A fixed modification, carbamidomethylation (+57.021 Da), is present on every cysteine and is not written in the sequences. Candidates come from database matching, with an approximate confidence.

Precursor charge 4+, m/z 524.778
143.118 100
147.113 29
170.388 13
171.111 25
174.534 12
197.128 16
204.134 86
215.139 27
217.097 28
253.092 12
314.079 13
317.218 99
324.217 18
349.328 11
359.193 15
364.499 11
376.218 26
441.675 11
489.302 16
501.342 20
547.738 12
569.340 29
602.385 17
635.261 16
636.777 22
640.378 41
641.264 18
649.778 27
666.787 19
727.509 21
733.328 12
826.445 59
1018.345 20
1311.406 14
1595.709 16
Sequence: FNQGRQEDAHDALLAILGK (fairly high, 90%)
Calculated mass: 2095.0811 Da | Bond coverage: 6 of 18 | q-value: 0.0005 | Protein: Ubiquitin carboxyl-terminal hydrolase 36 (CELE_T22F3.2, H2L010) | Position in protein: 159-177 | Taxon: Caenorhabditis elegans | Measured neutral mass: 2095.083 Da | Order not shown by the fragments: F1-D11, A15-I16
Annotated peaks:
147.113  y1
204.134  y2
317.218  y3
501.342  y5
641.264  b11-NH3²⁺
649.778  b11²⁺
727.509  y7
733.328  b13-NH3²⁺

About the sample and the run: Derived from Caenorhabditis elegans. Experimental condition: material: whole worm lysate, RNA bait pulldown; time: gravid adult; medium: NGM plates with E. coli HB101. Digestion enzyme: trypsin. The instrument used was Q Exactive. Charge deconvolution was applied to those fragments whose charge was readable.